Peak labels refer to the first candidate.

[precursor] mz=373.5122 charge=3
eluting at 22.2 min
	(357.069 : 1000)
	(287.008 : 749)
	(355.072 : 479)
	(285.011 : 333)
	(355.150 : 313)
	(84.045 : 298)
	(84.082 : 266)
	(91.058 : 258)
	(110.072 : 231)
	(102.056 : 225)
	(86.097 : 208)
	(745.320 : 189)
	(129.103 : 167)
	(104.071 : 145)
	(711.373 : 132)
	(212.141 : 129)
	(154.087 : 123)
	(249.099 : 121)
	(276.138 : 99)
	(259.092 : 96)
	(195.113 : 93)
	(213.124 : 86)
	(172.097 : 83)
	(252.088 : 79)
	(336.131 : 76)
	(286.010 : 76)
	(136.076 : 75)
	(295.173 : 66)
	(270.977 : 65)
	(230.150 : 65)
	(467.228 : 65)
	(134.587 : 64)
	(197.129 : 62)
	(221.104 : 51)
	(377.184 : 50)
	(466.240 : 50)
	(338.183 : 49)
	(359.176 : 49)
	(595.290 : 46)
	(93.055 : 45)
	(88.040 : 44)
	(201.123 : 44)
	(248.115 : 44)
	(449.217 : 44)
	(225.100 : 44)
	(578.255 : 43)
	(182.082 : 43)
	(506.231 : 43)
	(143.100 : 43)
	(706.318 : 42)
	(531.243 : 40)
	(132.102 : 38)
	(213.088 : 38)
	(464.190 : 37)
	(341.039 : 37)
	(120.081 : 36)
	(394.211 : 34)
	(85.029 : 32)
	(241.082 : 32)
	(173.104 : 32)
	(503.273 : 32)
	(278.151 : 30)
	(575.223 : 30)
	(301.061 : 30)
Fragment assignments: imm. E-H2O (84.05) | imm. K-NH3 (84.08) | imm. L/I (86.10) | imm. E (102.06) | imm. H (110.07) | y1 (132.10) | y2-H2O (201.12) | b2-CH4SO (212.14) | y6^3 (248.12) | b2 (276.14) | y3-H2O (338.18) | b3-H2O (359.18) | b3 (377.18) | y4-H2O (466.24) | y4-NH3 (467.23) | b4 (506.23) | y5-H2O (595.29) | b6-H2O (745.32)
What it could be:
1. KM(ox)TEEQHSL, 90%
Modified residues: oxidation on M2
Theoretical neutral mass: 1117.5074 Da
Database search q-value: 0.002
Protein match: Intraflagellar transport protein 74 homolog (IFT74, Q96LB3)
Species: Homo sapiens
Measured neutral mass: 1117.515 Da
Stretches of unproven order: K1-M2, E5-S8

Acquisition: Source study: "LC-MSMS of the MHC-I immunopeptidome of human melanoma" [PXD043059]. The sample under study is from Homo sapiens. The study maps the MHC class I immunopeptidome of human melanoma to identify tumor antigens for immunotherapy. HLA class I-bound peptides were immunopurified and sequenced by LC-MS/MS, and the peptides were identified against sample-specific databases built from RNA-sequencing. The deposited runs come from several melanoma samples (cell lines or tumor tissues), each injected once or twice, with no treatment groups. The sample: extract: MHC class I immunoprecipitated peptides. No enzymatic digestion preceded the measurement of these peptides. Analysis was carried out on orbitrap.